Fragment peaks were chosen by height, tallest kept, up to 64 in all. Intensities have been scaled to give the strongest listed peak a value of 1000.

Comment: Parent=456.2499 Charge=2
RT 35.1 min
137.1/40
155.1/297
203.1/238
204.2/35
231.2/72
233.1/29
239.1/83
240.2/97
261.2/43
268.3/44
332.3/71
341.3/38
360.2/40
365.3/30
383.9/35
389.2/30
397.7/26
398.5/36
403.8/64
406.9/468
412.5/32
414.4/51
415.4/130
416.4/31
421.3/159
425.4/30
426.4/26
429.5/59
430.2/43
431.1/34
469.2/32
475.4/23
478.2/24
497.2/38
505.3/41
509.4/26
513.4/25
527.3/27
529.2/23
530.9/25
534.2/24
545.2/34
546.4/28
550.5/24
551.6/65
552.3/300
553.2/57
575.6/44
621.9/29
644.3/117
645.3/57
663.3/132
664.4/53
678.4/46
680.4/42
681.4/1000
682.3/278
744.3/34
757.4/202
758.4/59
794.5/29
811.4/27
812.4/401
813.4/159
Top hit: VMEHFIK[Label:13C(6)15N(2)]
Confidence: high
PTMs: a heavy SILAC label on K7; Formula: C36[13C]6H66N8[15N]2O10S; Calculated monoisotopic mass: 910.4826 Da; Precursor mass error: +2.9 ppm; Explained intensity: 71%; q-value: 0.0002; Source protein: Endoplasmic reticulum chaperone BiP (HSPA5, P11021); Protein positions: 262-268; Order taken from the database: none
Assigned peaks: 137.1 = y1-H2O, 155.1 = y1, 203.1 = a2, 231.2 = b2, 268.3 = y2, 360.2 = b3, 406.9 = y6²⁺, 415.4 = y3, 416.4 = y3 13C, 469.2 = a4, 497.2 = b4, 552.3 = y4, 553.2 = y4 13C, 644.3 = b5, 645.3 = b5 13C, 663.3 = y5-H2O, 681.4 = y5, 682.3 = y5 13C, 757.4 = b6, 758.4 = b6 13C, 812.4 = y6, 813.4 = y6 13C

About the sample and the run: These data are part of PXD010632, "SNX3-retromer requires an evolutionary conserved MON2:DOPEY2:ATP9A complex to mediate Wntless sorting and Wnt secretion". organism=Homo sapiens. The sample: strain: RPE-1; material: cell lysate; extract: GFP nanotrap immunoprecipitation; silac channels: GFP (light), GFP-SNX3 (medium), GFP-SNX12 (heavy). The digesting enzyme was trypsin. These are CID spectra acquired on LTQ Orbitrap Velos. Low-resolution MS/MS; allow 0.5 m/z on fragment masses.